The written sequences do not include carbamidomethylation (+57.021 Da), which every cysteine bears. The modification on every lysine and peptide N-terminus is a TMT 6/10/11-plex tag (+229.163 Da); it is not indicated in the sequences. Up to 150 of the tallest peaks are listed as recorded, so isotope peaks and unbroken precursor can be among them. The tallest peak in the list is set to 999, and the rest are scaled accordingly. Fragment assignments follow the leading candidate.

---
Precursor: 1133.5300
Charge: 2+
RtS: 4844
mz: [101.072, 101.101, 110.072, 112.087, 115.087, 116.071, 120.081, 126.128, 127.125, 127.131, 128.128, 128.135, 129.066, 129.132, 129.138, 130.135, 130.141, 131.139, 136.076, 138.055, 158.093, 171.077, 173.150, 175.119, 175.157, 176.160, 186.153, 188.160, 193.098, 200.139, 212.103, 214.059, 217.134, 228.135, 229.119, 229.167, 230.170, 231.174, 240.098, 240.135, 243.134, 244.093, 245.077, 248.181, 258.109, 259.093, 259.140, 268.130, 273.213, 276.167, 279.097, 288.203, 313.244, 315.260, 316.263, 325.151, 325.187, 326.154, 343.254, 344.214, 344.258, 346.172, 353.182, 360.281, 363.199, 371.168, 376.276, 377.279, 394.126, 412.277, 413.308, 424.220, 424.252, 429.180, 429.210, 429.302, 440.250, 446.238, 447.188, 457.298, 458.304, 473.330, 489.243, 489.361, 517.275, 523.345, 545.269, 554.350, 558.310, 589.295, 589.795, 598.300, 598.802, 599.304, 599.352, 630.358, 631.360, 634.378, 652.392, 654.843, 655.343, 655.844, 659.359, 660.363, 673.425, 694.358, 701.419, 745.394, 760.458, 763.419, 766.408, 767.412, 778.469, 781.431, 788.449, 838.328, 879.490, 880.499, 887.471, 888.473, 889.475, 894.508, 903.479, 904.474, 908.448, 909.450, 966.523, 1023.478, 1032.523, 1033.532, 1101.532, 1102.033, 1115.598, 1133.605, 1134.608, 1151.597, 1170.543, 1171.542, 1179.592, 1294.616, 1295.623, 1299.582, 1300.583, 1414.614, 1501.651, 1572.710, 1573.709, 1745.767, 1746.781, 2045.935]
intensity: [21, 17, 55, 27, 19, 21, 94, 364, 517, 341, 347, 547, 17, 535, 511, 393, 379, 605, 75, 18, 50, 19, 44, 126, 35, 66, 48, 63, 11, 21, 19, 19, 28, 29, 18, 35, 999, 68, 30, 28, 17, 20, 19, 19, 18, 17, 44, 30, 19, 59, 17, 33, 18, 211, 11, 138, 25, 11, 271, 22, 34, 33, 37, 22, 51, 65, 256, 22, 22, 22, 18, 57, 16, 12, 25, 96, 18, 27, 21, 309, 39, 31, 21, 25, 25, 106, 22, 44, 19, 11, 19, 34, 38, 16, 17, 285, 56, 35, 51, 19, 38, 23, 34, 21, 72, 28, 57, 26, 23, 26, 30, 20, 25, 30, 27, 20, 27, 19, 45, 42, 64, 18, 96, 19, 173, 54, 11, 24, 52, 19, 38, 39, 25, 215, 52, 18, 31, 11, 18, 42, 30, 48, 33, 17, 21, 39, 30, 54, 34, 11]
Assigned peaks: 175.119 y1 +R, 276.167 y2 +T, 363.199 y3 +S, 694.358 y6 +LAM[+15.9949], 343.254 b1 +L, 457.298 b2 +N, 554.350 b3 +P, 701.419 b4 +F, 788.449 b5 +S, 903.479 b6 +D, 1032.523 b7 +E, 1179.592 b8 +F, 1294.616 b9 +D, 1572.710 b11 +YD, 158.093 y1-NH3, 259.140 y2-NH3, 346.172 y3-NH3, 446.238 y4-CH4SO, 517.275 y5-CH4SO, 630.358 y6-CH4SO, 908.448 y8-CH4SO, 1023.478 y9-CH4SO, 1170.543 y10-CH4SO, 1299.582 y11-CH4SO, 1414.614 y12-CH4SO, 1501.651 y13-CH4SO, 1745.767 y15-CH4SO, 315.260 a1, 429.302 a2, 673.425 a4, 760.458 a5, 1151.597 a8, 1101.532 precursor-CH4SO++, 394.126 DYD internal, 447.188 PFSD internal, 112.087 Imm-R-NH3, 120.081 Imm-F, 136.076 Imm-Y, 230.170 tag ion, 126.128 reporter ion, 127.125 reporter ion, 127.131 reporter ion, 128.128 reporter ion, 128.135 reporter ion, 129.132 reporter ion, 129.138 reporter ion, 130.135 reporter ion, 130.141 reporter ion, 131.139 reporter ion, 231.174 tag ion M+1, 316.263 a1 M+1, 344.258 b1 M+1, 458.304 b2 M+1, 631.360 y6-CH4SO M+1, 904.474 b6 M+1, 909.450 y8-CH4SO M+1, 1033.532 b7 M+1, 1102.033 precursor-CH4SO++ M+1, 1171.542 y10-CH4SO M+1, 1295.623 b9 M+1, 1300.583 y11-CH4SO M+1, 1573.709 b11 M+1, 1746.781 y15-CH4SO M+1
Sequences that fit: {"LNPFSDEFDYDLAM[+15.9949]STR": "secure"}
Modified residues: oxidation on M14; Molecular formula: C97[13C]4H149N22[15N]O34S; Error: -0.4 ppm; Backbone bonds with an ion: 13 of 16; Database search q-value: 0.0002; Source protein: Actin-binding Rho-activating protein (Abra, Q8BUZ1); Taxon: Mus musculus; Stretches of unproven order: Y10-D11, L12-M14

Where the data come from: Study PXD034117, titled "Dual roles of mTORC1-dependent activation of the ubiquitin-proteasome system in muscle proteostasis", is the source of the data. Sample source (organism): Mus musculus. Sample conditions: material: skeletal muscle. The peptides come from proteins digested with trypsin. Note that the instrument was Q Exactive HF.